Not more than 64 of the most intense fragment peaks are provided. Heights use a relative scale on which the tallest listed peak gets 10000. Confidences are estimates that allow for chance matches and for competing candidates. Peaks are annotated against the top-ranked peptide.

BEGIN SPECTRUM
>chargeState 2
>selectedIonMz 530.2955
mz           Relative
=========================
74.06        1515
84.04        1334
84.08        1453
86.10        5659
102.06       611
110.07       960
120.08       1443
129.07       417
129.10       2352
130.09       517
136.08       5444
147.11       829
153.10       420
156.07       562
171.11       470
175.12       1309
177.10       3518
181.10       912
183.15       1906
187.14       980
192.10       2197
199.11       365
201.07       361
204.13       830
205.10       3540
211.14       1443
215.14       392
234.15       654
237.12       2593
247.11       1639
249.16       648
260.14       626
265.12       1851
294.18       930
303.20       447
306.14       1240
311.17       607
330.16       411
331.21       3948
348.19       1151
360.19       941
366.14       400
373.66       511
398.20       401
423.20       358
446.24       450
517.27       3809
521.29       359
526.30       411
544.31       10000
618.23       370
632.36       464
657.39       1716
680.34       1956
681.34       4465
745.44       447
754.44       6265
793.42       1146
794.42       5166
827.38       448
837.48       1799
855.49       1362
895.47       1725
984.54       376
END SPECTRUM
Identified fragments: 147.11 (y1), 234.15 (y2), 348.19 (y3), 544.31 (y5), 657.39 (y6), 754.44 (y7), 855.49 (y8), 205.10 (b2), 306.14 (b3), 129.10 (y1-H2O), 130.09 (y1-NH3), 526.30 (y5-H2O), 837.48 (y8-H2O), 984.54 (y9-H2O), 895.47 (b9-H2O), 177.10 (a2), 521.29 (p-H2O²⁺), 171.11 (int(TP-CO)), 181.10 (int(TP-H2O)), 183.15 (int(PL-CO)), 199.11 (int(TP)), 211.14 (int(PL)), 311.17 (int(PVN)), 398.20 (int(PVNS)), 74.06 (immonium T), 84.08 (immonium K-NH3), 86.10 (immonium L/I), 120.08 (immonium F)
Peptide: GFTPLPVNSK
Confidence: very high, 99%
Next best: none
Modifications: none; Calculated mass: 1058.5760 Da; Cleavages seen: 7 of 9; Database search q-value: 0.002; Precursor neutral mass: 1058.576 Da; Residues the ladder does not order: G1-F2, P6-V7

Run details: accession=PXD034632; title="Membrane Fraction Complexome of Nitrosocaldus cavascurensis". The sample is from Candidatus Nitrosocaldus cavascurensis. Sample details: material: cell membrane fraction; medium: freshwater medium with 1 mM ammonium chloride and 1 mM pyruvate; setting: bioreactor batch culture at 68 °C, pH 7.0; extract: n-dodecyl-beta-D-maltoside solubilized membrane proteins, blue-native PAGE gel bands. enzyme=trypsin. Acquisition instrument: Q Exactive HF. Processing: isotope clusters collapsed and converted to charge 1; other peaks left as measured.